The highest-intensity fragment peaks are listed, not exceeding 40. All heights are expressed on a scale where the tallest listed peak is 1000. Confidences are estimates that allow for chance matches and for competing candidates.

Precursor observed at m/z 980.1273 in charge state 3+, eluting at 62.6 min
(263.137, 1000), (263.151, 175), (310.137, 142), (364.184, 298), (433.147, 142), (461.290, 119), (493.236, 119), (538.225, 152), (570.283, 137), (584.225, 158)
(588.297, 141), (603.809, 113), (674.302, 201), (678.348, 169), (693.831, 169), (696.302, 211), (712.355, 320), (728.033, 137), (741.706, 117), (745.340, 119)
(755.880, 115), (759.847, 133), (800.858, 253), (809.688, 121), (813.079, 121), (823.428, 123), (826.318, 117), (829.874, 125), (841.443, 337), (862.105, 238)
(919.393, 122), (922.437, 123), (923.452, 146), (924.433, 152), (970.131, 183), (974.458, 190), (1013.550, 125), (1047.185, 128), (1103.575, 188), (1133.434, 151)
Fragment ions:
mz,ion
263.137,y2
364.184,y3
1103.575,y11
538.225,b4
696.302,b6
1133.434,b9
974.458,parent-NH3(3+)
433.147,int(GTC[Carbamidomethyl]N)
570.283,int(PGVSTQ)
Candidate: FDFQGTC[Carbamidomethyl]NYVLATTGC[Carbamidomethyl]PGVSTQGLTPF (0.60)
Precursor neutral mass: 2937.360 Da

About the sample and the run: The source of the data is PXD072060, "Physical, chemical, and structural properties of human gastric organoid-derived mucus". The study's record names Homo sapiens and Sus scrofa domesticus. The peptides come from proteins digested with trypsin. Source instrument: Bruker Daltonics timsTOF series.